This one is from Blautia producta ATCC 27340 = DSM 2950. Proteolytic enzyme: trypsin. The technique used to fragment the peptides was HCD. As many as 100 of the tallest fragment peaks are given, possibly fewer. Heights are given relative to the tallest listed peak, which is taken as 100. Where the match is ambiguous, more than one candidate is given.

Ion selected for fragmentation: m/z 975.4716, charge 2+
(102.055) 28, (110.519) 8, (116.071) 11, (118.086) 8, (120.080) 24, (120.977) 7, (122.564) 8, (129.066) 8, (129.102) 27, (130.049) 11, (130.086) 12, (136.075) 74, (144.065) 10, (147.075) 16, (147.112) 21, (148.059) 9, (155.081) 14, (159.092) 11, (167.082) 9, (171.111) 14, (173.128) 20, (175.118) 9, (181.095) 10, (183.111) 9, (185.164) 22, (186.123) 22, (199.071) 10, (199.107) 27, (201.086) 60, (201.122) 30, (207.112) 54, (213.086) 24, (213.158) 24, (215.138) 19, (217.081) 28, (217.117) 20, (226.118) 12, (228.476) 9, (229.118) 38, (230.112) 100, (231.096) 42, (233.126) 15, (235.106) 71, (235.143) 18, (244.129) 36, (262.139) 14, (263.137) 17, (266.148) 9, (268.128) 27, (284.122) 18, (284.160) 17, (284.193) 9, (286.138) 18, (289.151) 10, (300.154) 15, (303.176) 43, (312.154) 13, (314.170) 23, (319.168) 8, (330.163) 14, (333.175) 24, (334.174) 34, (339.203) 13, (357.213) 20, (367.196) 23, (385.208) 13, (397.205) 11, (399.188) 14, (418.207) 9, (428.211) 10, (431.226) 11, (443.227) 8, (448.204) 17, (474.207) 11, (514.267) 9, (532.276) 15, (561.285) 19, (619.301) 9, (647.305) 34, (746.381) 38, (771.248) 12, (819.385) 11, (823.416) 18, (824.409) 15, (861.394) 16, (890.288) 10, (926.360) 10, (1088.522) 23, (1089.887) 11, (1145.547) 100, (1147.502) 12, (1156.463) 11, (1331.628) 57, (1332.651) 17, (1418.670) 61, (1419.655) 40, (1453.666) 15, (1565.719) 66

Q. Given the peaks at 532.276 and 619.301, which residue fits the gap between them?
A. The interval measures 87.025 and matches serine (S), residue mass 87.032.

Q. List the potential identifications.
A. TPSVFSWGLNDVSAADAGR (prob. 99%)

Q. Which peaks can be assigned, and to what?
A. 120.08 F immonium | 159.09 W immonium | 171.11 a2 | 175.12 y1 | 181.10 b2-18 | 199.11 b2 | 230.11 int SAA | 266.15 int PSV-18 | 268.13 b3-18 | 284.16 int PSV | 286.14 b3 | 303.18 y3 | 334.17 int SVF | 357.21 a4 | 367.20 b4-18 | 385.21 b4 | 418.21 y4 | 431.23 int PSVF | 514.27 b5-18 | 532.28 b5 | 619.30 b6 | 647.31 y7 | 746.38 y8 | 861.39 y9 | 1088.52 y11 | 1145.55 y12 | 1331.63 y13 | 1418.67 y14 | 1565.72 y15